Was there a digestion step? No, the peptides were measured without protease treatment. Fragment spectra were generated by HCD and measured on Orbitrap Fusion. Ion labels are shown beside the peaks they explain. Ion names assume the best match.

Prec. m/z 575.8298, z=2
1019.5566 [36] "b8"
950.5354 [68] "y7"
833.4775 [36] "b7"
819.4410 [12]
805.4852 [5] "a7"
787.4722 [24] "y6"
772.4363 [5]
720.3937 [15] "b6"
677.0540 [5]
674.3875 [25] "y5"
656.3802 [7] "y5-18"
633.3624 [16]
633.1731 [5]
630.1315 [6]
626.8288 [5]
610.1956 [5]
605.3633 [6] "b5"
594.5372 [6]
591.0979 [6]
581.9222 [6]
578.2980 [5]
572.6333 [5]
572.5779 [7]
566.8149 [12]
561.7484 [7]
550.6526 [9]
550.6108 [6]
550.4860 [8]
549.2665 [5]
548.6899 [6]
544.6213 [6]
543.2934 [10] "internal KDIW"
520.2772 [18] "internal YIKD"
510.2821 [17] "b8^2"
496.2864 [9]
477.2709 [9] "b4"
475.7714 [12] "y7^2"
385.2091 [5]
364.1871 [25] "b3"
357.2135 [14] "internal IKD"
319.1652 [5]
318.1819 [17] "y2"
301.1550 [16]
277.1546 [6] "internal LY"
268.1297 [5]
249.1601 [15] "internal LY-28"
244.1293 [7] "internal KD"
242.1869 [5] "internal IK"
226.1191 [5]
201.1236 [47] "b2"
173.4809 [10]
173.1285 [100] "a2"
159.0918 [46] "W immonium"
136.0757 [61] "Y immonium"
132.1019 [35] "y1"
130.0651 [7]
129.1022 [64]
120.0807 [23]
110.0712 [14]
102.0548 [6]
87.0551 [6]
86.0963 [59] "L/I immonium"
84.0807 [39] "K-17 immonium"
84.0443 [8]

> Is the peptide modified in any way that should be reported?
None to report.

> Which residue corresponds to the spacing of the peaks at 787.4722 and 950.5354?
Gap 163.0632: tyrosine (Y), residue mass 163.0633.

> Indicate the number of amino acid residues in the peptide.
9 residues long.

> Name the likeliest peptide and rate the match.
SLYIKDIWL
Probability correct: 99%

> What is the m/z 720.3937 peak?
The peak at m/z 720.3937 belongs to b6, i.e. the first 6 residues (SLYIKD), charge 1+.